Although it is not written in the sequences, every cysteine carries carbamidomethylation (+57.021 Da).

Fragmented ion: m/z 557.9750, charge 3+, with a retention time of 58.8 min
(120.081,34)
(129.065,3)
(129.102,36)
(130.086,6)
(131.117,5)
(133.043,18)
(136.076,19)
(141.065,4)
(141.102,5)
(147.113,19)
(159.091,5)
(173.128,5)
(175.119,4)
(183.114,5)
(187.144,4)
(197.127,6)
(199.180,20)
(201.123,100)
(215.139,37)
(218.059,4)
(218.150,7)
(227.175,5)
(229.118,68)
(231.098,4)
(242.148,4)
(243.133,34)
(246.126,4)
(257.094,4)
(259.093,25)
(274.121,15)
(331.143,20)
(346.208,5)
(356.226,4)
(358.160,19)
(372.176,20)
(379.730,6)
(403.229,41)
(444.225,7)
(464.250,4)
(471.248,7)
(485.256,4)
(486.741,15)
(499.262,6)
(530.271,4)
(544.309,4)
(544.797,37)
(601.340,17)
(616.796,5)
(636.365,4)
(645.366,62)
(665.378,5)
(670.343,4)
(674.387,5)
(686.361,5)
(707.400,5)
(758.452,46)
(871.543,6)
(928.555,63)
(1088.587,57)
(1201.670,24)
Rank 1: VEEIICGLIK[+114.0429]GGAAK
Assignment confidence: confident
Other candidates: -
Modifications: a diglycine remnant of ubiquitin on K10 | Elemental formula: C72H126N20O23S | Monoisotopic mass: 1670.9025 Da | Cleavages seen: 12 of 14 | Protein's organism: Mus musculus | Observed mass: 1670.903 Da | Residues the ladder does not order: V1-E2, G12-A13
Fragment ions: 201.123 is a2, 229.118 is b2, 928.555 is y9, 645.366 is y6, 1088.587 is y10, 758.452 is y7, 403.229 is y5, 544.797 is y10++, 215.139 is internal EI-CO, 129.102 is y1-H2O, 243.133 is internal EI, 259.093 is internal EE, 1201.670 is y11, 199.180 is internal II-CO, 331.143 is internal ICG, 372.176 is internal EEI, 147.113 is y1, 358.160 is b3, 133.043 is C(cam) immonium, 601.340 is y11++, 274.121 is internal IC, 444.225 is internal IICG, 218.150 is y2, 471.248 is b4, 871.543 is y8, 130.086 is y1-NH3, 379.730 is y7++, 227.175 is internal II, 346.208 is y4, 218.059 is internal CG, 246.126 is internal IC-CO, 356.226 is internal IK[+114.0429], 231.098 is internal EE-CO, 129.065 is internal GA

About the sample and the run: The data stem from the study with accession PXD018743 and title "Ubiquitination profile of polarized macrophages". The sample analysed here came from Mus musculus. The protease used was trypsin. Peptides were fragmented with HCD and the spectra were recorded on Q Exactive.